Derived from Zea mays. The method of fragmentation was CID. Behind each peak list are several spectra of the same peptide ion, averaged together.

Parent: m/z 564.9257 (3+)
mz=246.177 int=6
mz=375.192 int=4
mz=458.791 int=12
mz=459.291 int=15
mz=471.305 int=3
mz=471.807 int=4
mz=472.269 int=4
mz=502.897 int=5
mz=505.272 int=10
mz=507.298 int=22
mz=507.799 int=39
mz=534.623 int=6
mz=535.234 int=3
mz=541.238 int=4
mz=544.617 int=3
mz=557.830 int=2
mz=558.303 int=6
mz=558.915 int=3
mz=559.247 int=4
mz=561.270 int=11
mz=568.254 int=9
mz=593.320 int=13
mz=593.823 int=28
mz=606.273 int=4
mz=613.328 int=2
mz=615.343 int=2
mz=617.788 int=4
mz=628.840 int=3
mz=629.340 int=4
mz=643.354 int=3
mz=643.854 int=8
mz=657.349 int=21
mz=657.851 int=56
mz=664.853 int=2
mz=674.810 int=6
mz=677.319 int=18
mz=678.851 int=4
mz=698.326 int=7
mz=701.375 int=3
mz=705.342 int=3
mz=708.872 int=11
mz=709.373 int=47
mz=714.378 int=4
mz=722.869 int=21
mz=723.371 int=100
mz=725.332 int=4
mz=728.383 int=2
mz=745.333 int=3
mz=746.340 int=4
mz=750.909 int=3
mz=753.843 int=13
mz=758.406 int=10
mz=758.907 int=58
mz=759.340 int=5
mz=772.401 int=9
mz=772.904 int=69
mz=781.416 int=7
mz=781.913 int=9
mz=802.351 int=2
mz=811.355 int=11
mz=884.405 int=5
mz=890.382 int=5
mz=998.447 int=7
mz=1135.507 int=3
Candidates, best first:
- ADGTNVHNWHWAER | 0.90
Bond coverage: 11 of 13
Residues whose order the peaks leave open: A12-R14
Explained peaks: y12++ 753.843, y13++ 811.355, y4 561.270, y8++ 568.254, y7 998.447, y5 698.326, y10++ 674.810, y6 884.405, y12+++ 502.897, y13+++ 541.238, y3 375.192, y11++ 725.332, y9++ 617.788, parent-NH3+++ 559.247, y8 1135.507, parent-H2O+++ 558.915, y12-NH3++ 745.333, y13-H2O++ 802.351